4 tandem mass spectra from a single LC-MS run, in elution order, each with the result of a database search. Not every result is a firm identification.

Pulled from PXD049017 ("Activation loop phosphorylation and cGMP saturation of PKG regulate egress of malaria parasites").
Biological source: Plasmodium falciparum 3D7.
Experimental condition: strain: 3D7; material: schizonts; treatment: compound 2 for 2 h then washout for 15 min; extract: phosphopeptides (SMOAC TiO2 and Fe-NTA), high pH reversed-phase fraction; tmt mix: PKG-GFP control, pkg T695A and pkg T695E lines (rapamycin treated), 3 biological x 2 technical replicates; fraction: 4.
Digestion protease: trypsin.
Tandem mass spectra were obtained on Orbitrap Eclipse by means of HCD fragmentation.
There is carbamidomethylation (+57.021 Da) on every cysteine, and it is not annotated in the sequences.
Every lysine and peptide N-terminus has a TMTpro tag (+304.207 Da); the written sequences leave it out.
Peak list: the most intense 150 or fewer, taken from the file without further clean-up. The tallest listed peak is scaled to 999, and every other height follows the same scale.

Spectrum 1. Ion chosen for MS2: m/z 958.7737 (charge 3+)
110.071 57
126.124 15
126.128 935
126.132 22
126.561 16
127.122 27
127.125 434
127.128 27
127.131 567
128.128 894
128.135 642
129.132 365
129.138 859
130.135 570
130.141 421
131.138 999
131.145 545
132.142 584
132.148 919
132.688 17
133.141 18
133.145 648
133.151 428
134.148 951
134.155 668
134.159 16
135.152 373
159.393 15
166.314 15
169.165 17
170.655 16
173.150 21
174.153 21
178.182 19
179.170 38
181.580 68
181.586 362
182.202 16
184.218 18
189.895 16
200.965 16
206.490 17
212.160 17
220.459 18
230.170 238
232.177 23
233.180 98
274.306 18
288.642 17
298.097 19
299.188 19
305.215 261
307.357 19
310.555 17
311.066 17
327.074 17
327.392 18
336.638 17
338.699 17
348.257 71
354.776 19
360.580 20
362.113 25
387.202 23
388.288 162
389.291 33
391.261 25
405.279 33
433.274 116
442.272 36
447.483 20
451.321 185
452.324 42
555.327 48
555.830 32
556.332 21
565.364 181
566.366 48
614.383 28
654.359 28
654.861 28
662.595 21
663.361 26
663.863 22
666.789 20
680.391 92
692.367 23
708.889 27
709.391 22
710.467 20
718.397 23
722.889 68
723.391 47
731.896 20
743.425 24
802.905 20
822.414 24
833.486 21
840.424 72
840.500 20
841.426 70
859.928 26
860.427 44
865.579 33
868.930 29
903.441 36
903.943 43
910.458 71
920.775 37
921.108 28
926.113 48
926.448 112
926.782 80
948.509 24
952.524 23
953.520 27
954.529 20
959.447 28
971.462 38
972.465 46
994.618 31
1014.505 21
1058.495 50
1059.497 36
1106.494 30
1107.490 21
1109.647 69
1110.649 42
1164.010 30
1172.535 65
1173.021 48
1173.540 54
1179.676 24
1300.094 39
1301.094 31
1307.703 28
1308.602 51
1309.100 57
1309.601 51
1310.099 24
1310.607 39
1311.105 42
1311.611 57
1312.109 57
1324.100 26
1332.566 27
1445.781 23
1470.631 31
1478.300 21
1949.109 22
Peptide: QKEDS(+79.97)EHCNSMCDNK - 99%
Monoisotopic mass: 2873.2965 Da | Error: +1.0 ppm | Species: Plasmodium falciparum
Peak labels:
- imm(H), 110.07
- reporter, 126.12
- reporter, 126.13
- reporter, 126.13
- reporter, 127.12
- reporter, 127.13
- reporter, 127.13
- reporter, 127.13
- reporter, 128.13
- reporter, 128.14
- reporter, 129.13
- reporter, 129.14
- reporter, 130.14
- reporter, 130.14
- reporter, 131.14
- reporter, 131.15
- reporter, 132.14
- reporter, 132.15
- reporter, 133.14
- reporter, 133.15
- reporter, 133.15
- reporter, 134.15
- reporter, 134.16
- reporter, 134.16
- reporter, 135.15
- tag ion, 305.22
- int. CNS, 362.11
- a1, 405.28
- b1, 433.27
- y1, 451.32
- y1 13C, 452.32
- b4²⁺, 555.33
- b4²⁺ 13C, 555.83
- b4²⁺ 13C2, 556.33
- y2, 565.36
- y2 13C, 566.37
- b6-H3PO4²⁺, 654.36
- b6-H3PO4²⁺ 13C, 654.86
- y3-NH3, 663.36
- y8²⁺, 666.79
- y3, 680.39
- b7-H3PO4²⁺, 722.89
- b7-H3PO4²⁺ 13C, 723.39
- b8-H3PO4²⁺, 802.91
- y4-H2O, 822.41
- y4, 840.42
- y4 13C, 841.43
- b9-H3PO4²⁺, 859.93
- b9-H3PO4²⁺ 13C, 860.43
- b2, 865.58
- b10-H3PO4²⁺, 903.44
- b10-H3PO4²⁺ 13C, 903.94
- precursor-H3PO4³⁺, 926.11
- precursor-H3PO4³⁺ 13C, 926.45
- precursor-H3PO4³⁺ 13C2, 926.78
- y5, 971.46
- b3, 994.62
- y6, 1058.50
- y6 13C, 1059.50
- b13-H3PO4²⁺, 1106.49
- b4, 1109.65
- b4 13C, 1110.65
- y7, 1172.54
- y7 13C, 1173.54
- b6-H3PO4, 1307.70
- y8, 1332.57

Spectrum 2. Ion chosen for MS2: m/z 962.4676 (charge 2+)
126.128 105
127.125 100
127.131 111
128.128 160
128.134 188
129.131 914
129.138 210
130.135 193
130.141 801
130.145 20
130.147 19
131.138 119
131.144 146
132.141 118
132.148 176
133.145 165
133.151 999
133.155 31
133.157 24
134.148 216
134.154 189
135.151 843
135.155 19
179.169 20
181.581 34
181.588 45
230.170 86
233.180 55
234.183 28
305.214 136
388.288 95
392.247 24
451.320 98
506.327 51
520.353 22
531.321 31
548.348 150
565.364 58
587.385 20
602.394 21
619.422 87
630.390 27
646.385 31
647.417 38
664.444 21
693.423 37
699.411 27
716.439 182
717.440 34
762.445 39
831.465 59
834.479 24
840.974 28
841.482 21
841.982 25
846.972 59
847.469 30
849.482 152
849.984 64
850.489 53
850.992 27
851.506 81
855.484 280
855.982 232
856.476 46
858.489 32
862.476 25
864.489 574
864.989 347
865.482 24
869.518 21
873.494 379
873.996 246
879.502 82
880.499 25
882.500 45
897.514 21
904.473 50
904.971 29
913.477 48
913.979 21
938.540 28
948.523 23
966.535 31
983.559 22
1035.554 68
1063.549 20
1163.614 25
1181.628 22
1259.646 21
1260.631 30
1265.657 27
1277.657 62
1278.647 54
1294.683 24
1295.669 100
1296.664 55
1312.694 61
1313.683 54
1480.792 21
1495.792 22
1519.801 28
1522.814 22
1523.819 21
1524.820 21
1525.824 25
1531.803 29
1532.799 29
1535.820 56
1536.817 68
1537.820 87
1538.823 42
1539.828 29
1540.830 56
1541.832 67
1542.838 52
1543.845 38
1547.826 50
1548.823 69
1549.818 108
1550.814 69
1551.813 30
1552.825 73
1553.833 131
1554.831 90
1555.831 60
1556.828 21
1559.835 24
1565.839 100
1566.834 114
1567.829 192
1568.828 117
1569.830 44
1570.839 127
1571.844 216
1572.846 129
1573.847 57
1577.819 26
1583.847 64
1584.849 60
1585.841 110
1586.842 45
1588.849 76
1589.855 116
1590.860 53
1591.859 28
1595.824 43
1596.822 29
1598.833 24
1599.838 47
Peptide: SRVS(+79.97)YSS(+79.97)QNK - 55%; alternatively SRVSYS(+79.97)S(+79.97)QNK - 45%
The doubt is over which residue is modified.
Species: Plasmodium falciparum
Peak labels for the leading candidate:
- reporter, 126.13
- reporter, 127.13
- reporter, 127.13
- reporter, 128.13
- reporter, 128.13
- reporter, 129.13
- reporter, 129.14
- reporter, 130.14
- reporter, 130.14
- reporter, 130.15
- reporter, 130.15
- reporter, 131.14
- reporter, 131.14
- reporter, 132.14
- reporter, 132.15
- reporter, 133.15
- reporter, 133.15
- reporter, 133.16
- reporter, 133.16
- reporter, 134.15
- reporter, 134.15
- reporter, 135.15
- reporter, 135.16
- tag ion, 305.21
- b1, 392.25
- y1, 451.32
- a2, 520.35
- b2-NH3, 531.32
- b2, 548.35
- y2, 565.36
- a3, 619.42
- b3-NH3, 630.39
- b3, 647.42
- y3, 693.42
- b4-H3PO4, 716.44
- b4-H3PO4 13C, 717.44
- y4-H3PO4, 762.45
- y5-H3PO4, 849.48
- y5-H3PO4 13C, 850.49
- b5-H3PO4, 879.50
- b5-H3PO4 13C, 880.50
- precursor-H3PO4²⁺, 913.48
- precursor-H3PO4²⁺ 13C, 913.98
- b6-H3PO4, 966.54

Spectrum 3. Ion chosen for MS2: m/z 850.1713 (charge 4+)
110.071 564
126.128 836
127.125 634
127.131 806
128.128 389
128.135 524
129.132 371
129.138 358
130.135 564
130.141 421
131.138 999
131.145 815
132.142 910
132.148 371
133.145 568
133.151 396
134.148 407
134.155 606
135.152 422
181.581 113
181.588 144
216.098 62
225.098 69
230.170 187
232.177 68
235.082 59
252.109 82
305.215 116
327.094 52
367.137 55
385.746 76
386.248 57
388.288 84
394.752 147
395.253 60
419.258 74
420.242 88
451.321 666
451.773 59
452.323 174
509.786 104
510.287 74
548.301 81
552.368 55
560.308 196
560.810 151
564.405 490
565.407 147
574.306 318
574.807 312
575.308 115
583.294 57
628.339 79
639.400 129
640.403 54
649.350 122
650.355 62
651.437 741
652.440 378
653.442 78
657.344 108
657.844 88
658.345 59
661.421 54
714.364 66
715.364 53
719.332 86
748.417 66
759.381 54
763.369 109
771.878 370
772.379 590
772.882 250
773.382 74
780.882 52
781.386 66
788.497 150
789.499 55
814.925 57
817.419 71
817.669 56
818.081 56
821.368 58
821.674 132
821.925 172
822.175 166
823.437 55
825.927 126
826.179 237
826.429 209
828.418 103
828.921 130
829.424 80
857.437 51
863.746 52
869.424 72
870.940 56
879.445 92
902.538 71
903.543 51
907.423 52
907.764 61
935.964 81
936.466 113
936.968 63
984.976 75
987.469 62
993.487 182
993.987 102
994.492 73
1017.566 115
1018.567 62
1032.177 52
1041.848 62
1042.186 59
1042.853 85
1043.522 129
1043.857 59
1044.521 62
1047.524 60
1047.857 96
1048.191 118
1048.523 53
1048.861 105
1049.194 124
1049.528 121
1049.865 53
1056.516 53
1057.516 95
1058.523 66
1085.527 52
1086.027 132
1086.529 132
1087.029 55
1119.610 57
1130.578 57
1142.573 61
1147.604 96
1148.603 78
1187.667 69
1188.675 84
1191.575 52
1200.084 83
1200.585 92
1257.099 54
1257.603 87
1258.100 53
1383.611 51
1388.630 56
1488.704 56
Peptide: NETVRNEPS(+79.97)NDITNNQGIDNHSLK - 99%
Monoisotopic mass: 3396.6556 Da | Error: +0.1 ppm | Species: Plasmodium falciparum
Peak labels:
- imm(H), 110.07
- reporter, 126.13
- reporter, 127.13
- reporter, 127.13
- reporter, 128.13
- reporter, 128.14
- reporter, 129.13
- reporter, 129.14
- reporter, 130.14
- reporter, 130.14
- reporter, 131.14
- reporter, 131.15
- reporter, 132.14
- reporter, 132.15
- reporter, 133.15
- reporter, 133.15
- reporter, 134.15
- reporter, 134.16
- reporter, 135.15
- int. TN, 216.10
- int. HS, 225.10
- int. NH, 252.11
- tag ion, 305.22
- int. DNH, 367.14
- y4-H2O²⁺, 385.75
- y4-H2O²⁺ 13C, 386.25
- y4²⁺, 394.75
- y4²⁺ 13C, 395.25
- b1, 419.26
- y1, 451.32
- y5²⁺, 451.77
- y1 13C, 452.32
- b6²⁺, 509.79
- b6²⁺ 13C, 510.29
- b2, 548.30
- y2, 564.41
- y2 13C, 565.41
- b7²⁺, 574.31
- b7²⁺ 13C, 574.81
- b7²⁺ 13C2, 575.31
- b3, 649.35
- b3 13C, 650.36
- y3, 651.44
- y3 13C, 652.44
- y3 13C2, 653.44
- b9-H3PO4²⁺, 657.34
- b9-H3PO4²⁺ 13C, 657.84
- b9-H3PO4²⁺ 13C2, 658.35
- b10-H3PO4²⁺, 714.36
- b4, 748.42
- b11-H3PO4²⁺, 771.88
- b11-H3PO4²⁺ 13C, 772.38
- b11-H3PO4²⁺ 13C2, 772.88
- b11-H3PO4²⁺ 13C3, 773.38
- y4, 788.50
- y4 13C, 789.50
- b12-H3PO4²⁺, 828.42
- b12-H3PO4²⁺ 13C, 828.92
- b12-H3PO4²⁺ 13C2, 829.42
- y5, 902.54
- y5 13C, 903.54
- b14-H3PO4²⁺, 935.96
- b14-H3PO4²⁺ 13C, 936.47
- b14-H3PO4²⁺ 13C2, 936.97
- y6, 1017.57
- y6 13C, 1018.57
- b17-H3PO4²⁺, 1085.53
- b17-H3PO4²⁺ 13C, 1086.03
- b17-H3PO4²⁺ 13C2, 1086.53
- b17-H3PO4²⁺ 13C3, 1087.03
- a7, 1119.61
- b7-NH3, 1130.58
- b7, 1147.60
- b7 13C, 1148.60
- y8, 1187.67
- y8 13C, 1188.68

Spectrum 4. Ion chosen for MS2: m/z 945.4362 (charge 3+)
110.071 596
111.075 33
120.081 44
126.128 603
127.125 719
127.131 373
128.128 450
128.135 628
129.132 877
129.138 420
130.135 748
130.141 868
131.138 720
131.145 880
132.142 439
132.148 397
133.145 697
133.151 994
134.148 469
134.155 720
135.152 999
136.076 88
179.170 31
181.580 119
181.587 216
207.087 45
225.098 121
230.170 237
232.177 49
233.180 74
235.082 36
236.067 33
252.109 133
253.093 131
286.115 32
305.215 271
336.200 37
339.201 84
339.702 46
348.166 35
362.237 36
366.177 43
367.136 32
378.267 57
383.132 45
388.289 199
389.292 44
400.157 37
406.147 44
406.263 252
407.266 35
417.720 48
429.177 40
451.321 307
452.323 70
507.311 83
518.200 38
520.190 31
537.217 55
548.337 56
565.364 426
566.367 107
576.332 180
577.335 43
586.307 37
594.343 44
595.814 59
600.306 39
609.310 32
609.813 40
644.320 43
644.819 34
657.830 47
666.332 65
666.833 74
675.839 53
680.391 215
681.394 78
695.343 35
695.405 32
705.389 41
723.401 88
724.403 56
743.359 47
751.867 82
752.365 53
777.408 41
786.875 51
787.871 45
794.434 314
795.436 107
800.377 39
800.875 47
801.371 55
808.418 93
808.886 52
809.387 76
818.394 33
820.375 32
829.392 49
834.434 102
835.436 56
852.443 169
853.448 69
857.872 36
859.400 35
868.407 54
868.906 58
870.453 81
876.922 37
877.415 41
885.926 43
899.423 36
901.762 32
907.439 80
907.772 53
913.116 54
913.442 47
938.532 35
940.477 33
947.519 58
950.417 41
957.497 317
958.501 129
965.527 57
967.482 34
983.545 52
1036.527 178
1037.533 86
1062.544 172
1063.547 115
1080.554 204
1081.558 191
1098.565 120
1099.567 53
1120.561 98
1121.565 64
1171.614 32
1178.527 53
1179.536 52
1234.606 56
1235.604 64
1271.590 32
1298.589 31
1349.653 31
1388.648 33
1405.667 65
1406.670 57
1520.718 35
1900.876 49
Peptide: TTS(+79.97)FELDHNGNNYYNDNK - 98%
Monoisotopic mass: 2833.2842 Da | Error: +0.9 ppm | Species: Plasmodium falciparum
Peak labels:
- imm(H), 110.07
- imm(H) 13C, 111.08
- imm(F), 120.08
- reporter, 126.13
- reporter, 127.13
- reporter, 127.13
- reporter, 128.13
- reporter, 128.14
- reporter, 129.13
- reporter, 129.14
- reporter, 130.14
- reporter, 130.14
- reporter, 131.14
- reporter, 131.15
- reporter, 132.14
- reporter, 132.15
- reporter, 133.15
- reporter, 133.15
- reporter, 134.15
- reporter, 134.16
- reporter, 135.15
- imm(Y), 136.08
- int. DH-CO, 225.10
- int. HN, 252.11
- int. DH, 253.09
- int. NGN, 286.12
- tag ion, 305.22
- int. LDH, 366.18
- int. DHN, 367.14
- a1, 378.27
- int. NGNN, 400.16
- b1, 406.26
- b1 13C, 407.27
- y1, 451.32
- y1 13C, 452.32
- b2, 507.31
- y2-NH3, 548.34
- y2, 565.36
- y2 13C, 566.37
- b3-H3PO4, 576.33
- b3-H3PO4 13C, 577.34
- b8-H3PO4²⁺, 609.31
- b8-H3PO4²⁺ 13C, 609.81
- b9-H3PO4²⁺, 666.33
- b9-H3PO4²⁺ 13C, 666.83
- y3, 680.39
- y3 13C, 681.39
- b4-H3PO4, 723.40
- b4-H3PO4 13C, 724.40
- b11-H3PO4²⁺, 751.87
- b11-H3PO4²⁺ 13C, 752.37
- y4-NH3, 777.41
- y4, 794.43
- y4 13C, 795.44
- b12-H3PO4²⁺, 808.89
- b12-H3PO4²⁺ 13C, 809.39
- y11-NH3²⁺, 820.38
- b5-H3PO4, 852.44
- b5-H3PO4 13C, 853.45
- b12²⁺, 857.87
- y5-NH3, 940.48
- b5, 950.42
- y5, 957.50
- y5 13C, 958.50
- b6-H3PO4, 965.53
- b7-H3PO4, 1080.55
- b7-H3PO4 13C, 1081.56
- y6, 1120.56
- y6 13C, 1121.57
- b7, 1178.53
- b7 13C, 1179.54
- y7, 1234.61
- y7 13C, 1235.60
- y9-NH3, 1388.65
- y9, 1405.67
- y9 13C, 1406.67